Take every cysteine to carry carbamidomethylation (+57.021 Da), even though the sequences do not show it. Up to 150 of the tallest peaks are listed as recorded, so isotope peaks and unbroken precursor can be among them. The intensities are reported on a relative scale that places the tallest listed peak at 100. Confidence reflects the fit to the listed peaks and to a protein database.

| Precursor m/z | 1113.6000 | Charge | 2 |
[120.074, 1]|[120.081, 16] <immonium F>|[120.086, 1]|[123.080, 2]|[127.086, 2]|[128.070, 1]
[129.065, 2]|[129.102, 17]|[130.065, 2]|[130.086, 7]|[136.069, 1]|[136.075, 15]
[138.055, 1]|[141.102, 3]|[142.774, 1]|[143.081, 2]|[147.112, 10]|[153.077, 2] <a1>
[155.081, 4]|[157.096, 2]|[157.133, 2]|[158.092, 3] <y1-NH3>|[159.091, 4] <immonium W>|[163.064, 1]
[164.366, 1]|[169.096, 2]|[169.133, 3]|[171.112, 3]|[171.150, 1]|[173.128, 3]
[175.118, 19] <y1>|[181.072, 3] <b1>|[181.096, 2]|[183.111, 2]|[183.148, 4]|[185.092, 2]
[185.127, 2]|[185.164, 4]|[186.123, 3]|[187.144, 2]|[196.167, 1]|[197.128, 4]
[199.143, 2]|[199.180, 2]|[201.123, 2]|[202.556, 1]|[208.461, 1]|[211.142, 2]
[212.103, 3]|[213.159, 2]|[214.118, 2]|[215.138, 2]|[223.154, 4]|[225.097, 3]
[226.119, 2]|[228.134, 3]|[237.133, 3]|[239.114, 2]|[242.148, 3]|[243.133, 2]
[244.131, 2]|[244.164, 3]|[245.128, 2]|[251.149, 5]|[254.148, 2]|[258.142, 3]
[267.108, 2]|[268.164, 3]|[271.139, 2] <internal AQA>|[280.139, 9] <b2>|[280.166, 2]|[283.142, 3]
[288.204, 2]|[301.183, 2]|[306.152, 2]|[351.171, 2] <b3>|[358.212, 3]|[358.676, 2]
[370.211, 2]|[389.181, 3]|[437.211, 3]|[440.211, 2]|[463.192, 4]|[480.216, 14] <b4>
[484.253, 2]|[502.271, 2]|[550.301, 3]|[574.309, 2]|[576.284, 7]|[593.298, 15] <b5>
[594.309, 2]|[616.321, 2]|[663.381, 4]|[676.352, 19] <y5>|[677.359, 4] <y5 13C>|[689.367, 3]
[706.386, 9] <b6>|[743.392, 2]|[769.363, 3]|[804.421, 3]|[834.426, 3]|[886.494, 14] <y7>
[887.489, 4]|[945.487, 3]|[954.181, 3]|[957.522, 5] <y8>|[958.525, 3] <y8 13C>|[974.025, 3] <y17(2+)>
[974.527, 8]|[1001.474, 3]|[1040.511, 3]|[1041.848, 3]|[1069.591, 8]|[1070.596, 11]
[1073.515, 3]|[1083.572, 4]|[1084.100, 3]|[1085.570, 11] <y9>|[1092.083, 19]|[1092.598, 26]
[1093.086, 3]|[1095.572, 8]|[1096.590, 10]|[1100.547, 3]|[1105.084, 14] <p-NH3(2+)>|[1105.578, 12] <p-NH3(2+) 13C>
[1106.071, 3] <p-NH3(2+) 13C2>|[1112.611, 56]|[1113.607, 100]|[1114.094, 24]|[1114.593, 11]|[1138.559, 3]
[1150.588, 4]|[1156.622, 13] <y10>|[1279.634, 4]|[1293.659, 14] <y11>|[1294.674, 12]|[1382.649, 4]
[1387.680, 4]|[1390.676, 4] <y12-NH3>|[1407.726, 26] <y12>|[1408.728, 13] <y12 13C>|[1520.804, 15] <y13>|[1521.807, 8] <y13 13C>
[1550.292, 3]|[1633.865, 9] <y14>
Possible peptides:
1) (carb)-HVAELLINHAQAPIPAWFR (very high)
Mods: carbamylation on the N-terminus
Molecular formula: C104H156N30O25
Protein match: Unhealthy ribosome biogenesis protein 2 homolog (URB2, Q14146)
Observed mass: 2225.185 Da
Residues whose order the peaks leave open: P13-I14, P15-F18

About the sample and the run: Source species: Homo sapiens. Sample details: run type: fraction series; strain: HEK293; material: cells; dose: 1 mg peptide; fraction: 04. Protease used: trypsin. Fragmentation = HCD.